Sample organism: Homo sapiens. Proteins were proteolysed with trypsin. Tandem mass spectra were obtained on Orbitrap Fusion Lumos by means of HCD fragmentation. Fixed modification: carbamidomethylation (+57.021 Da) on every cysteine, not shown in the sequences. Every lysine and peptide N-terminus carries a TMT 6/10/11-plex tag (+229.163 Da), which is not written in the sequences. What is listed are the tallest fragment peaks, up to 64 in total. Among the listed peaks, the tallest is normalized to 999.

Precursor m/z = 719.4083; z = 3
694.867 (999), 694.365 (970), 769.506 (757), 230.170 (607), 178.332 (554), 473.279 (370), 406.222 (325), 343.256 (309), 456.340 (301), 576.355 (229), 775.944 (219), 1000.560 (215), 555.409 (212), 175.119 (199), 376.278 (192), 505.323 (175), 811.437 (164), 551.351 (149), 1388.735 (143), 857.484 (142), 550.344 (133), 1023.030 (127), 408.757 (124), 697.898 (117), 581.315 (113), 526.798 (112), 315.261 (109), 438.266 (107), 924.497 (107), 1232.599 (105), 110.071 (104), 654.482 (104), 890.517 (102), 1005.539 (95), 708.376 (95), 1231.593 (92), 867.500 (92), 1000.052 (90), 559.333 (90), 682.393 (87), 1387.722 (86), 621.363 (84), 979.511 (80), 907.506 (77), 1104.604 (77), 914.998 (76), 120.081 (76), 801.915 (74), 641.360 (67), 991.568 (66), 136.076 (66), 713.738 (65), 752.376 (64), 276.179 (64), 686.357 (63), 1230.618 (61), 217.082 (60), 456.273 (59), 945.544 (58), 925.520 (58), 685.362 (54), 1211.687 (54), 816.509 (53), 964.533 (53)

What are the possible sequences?
1. LLVVDPETDEHFKR	very strong, 99%

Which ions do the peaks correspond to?
Imm-H 110.071 | Imm-F 120.081 | y1 175.119 | whole tag 230.170 | a1 315.261 | b1 343.256 | y4^2+ 408.757 | b2 456.340 | y5^2+ 473.279 | b3 555.409 | y7^2+ 581.315 | b4 654.482 | y9-H2O^2+ 685.362 | y9^2+ 694.365 | y9^2+ 13C 694.867 | precursor-NH3^3+ 713.738 | b5 769.506 | y4 816.509 | y5 945.544 | b9 1211.687 | y9 1387.722 | y9 13C 1388.735

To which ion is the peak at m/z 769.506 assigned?
The annotation at m/z 769.506 is b5, which stands for the first 5 residues (LLVVD), charge 1+.

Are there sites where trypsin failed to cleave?
1; cleavage was missed after K13.

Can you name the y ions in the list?
y1, y4, y5, y7 and y9.

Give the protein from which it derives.
Na(+)/H(+) exchange regulatory cofactor NHE-RF2 (NHERF2, Q15599), residues 225 to 238.